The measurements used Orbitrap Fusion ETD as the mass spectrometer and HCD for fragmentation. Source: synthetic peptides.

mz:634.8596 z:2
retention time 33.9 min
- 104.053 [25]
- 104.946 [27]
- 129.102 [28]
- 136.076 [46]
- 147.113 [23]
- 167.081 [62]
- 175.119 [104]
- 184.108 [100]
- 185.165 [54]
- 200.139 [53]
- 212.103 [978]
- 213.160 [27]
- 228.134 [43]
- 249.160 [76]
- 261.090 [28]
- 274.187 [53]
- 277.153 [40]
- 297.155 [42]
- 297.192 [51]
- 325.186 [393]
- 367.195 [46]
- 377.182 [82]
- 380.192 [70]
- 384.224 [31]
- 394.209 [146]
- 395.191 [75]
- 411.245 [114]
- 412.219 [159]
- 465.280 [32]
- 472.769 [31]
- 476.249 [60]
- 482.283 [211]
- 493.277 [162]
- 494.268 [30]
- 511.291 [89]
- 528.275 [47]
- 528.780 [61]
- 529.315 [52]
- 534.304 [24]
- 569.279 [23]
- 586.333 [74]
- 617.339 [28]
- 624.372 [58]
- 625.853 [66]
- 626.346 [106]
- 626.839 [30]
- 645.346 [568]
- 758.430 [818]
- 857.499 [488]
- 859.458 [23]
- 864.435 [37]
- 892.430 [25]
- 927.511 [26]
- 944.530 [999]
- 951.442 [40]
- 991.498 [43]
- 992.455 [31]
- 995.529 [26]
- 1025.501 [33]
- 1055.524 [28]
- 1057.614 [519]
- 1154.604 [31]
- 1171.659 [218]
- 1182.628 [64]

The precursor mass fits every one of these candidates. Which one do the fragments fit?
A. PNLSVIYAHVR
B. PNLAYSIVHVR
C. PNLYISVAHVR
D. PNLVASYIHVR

PNLSVIYAHVR (A). Count the b and y ions that match: 19 for A, 12 for B, 13 for C and 12 for D.

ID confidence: confident
What each peak is: 944.53 (y8); 212.10 (b2); 758.43 (y6); 645.35 (y5); 1057.61 (y9); 857.50 (y7); 325.19 (b3); 1171.66 (y10); 482.28 (y4); 493.28 (b5-18); 412.22 (b4); 394.21 (b4-18); 411.25 (y3); 626.35 (prec-17^2+); 175.12 (y1); 184.11 (a2); 511.29 (b5); 249.16 (int IY-28); 395.19 (b4-17); 586.33 (y10^2+); 625.85 (prec-18^2+); 624.37 (b6); 185.17 (int VI-28); 274.19 (y2); 200.14 (int NL-28); 529.32 (y9^2+); 297.19 (a3); 136.08 (imm. Y); 228.13 (int NL); 277.15 (int IY); 384.22 (a4); 472.77 (y8^2+); 626.84 (prec-17^2+ isotope); 213.16 (int VI); 927.51 (y8-17); 995.53 (b9)